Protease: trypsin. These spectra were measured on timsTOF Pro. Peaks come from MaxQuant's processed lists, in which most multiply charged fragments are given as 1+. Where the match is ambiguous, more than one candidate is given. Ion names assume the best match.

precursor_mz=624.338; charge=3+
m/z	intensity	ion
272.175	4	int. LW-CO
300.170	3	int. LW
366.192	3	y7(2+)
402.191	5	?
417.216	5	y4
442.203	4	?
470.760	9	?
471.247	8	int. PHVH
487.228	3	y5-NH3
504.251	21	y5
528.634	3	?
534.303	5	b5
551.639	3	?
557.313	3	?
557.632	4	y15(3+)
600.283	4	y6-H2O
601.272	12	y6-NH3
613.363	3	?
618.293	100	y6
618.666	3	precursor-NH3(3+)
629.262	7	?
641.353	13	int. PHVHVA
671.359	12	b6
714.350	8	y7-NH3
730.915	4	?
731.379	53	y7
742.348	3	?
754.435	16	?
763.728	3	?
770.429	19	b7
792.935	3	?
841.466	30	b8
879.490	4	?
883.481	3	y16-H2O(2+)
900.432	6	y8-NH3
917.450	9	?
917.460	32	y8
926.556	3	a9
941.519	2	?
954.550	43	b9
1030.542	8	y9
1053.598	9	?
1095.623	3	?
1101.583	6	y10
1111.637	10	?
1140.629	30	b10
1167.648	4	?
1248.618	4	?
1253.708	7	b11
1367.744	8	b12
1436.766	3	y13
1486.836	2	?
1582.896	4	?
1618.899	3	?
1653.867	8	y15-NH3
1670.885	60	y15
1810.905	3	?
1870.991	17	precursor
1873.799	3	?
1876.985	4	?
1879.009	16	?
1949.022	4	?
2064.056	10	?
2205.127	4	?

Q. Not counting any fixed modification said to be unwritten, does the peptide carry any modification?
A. None.

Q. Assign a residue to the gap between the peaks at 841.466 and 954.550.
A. Observed 113.084, residue mass 113.084, matched to leucine or isoleucine (L/I).

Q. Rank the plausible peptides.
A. {"SLPHVHVALWINSQGGR": 0.99}